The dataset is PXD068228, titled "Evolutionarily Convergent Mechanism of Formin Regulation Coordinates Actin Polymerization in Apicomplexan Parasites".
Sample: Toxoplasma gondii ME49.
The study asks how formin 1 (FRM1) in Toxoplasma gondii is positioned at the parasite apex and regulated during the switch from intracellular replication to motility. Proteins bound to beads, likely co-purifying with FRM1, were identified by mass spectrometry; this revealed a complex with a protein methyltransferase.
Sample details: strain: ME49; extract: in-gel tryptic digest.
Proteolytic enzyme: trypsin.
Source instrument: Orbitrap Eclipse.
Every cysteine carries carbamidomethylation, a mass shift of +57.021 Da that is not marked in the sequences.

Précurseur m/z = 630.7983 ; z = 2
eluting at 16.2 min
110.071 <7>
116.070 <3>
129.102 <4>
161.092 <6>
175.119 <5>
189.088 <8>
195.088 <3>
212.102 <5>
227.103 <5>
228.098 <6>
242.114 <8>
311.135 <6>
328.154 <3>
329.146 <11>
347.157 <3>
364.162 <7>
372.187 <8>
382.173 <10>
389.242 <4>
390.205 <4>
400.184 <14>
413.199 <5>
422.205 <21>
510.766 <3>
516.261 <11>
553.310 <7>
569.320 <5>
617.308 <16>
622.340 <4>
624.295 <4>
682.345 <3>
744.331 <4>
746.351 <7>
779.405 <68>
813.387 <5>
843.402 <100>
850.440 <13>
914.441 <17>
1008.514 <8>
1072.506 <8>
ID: STGTAPETPM[Oxidation]PR (99%)
PTMs: oxidation on M10 | Formula: C51H85N15O20S | Calculated monoisotopic mass: 1259.5816 Da | Precursor error: +0.4 ppm | Share of listed intensity explained: 79% | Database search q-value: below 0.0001 | From protein: Uncharacterized protein (TGME49_240060, A0A125YYK6) | Neutral mass: 1259.582 Da | Order not fixed by the main ion series: S1-T2, G3-T4, P9-P11
Labelled peaks:
| m/z | ion |
|---|---|
| 161.09 | a2 |
| 175.12 | y1 |
| 189.09 | b2 |
| 227.10 | internal PE |
| 228.10 | b3-H2O |
| 328.15 | internal PET |
| 329.15 | b4-H2O |
| 347.16 | b4 |
| 390.21 | y7-CH4SO++ |
| 400.18 | b5-H2O |
| 413.20 | y7-H2O++ |
| 422.21 | y7++ |
| 516.26 | y4 |
| 553.31 | y5-CH4SO |
| 617.31 | y5 |
| 746.35 | y6 |
| 779.41 | y7-CH4SO |
| 843.40 | y7 |
| 850.44 | y8-CH4SO |
| 914.44 | y8 |
| 1008.51 | y10-CH4SO |
| 1072.51 | y10 |